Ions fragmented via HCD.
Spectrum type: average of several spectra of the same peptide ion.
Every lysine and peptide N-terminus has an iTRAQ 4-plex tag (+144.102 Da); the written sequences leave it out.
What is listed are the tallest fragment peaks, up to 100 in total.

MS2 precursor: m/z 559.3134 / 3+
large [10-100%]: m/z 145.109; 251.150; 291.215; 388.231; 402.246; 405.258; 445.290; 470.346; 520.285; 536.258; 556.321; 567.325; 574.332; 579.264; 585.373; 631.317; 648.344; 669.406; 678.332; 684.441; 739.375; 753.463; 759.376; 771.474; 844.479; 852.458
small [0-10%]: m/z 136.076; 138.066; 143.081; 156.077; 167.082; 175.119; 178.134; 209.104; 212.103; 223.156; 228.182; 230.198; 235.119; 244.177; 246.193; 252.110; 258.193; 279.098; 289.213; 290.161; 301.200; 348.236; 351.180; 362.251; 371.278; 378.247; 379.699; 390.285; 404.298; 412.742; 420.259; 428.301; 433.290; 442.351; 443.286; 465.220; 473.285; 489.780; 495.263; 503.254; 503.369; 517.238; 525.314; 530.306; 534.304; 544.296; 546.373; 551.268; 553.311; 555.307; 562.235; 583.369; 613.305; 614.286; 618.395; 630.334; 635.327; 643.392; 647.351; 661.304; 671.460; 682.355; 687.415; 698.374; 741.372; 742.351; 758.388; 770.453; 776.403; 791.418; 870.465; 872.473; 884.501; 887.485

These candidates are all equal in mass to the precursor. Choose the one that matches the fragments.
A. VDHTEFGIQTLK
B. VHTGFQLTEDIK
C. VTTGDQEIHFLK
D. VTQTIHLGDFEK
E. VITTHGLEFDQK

D
Matching the b and y ions to the spectrum gives 4 for A, 4 for B, 3 for C, 13 for D and 4 for E.

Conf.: 99%
Fragment ions:
- 145.109: intact tag
- 244.177: b1
- 291.215: y1
- 402.246: y2-H2O
- 412.742: b6++
- 420.259: y2
- 445.290: a3
- 473.285: b3
- 495.263: y7++
- 553.311: prec-H2O+++
- 555.307: b9++
- 556.321: b4-H2O
- 567.325: y3
- 574.332: b4
- 669.406: b5-H2O
- 682.355: y4
- 687.415: b5
- 739.375: y5
- 852.458: y6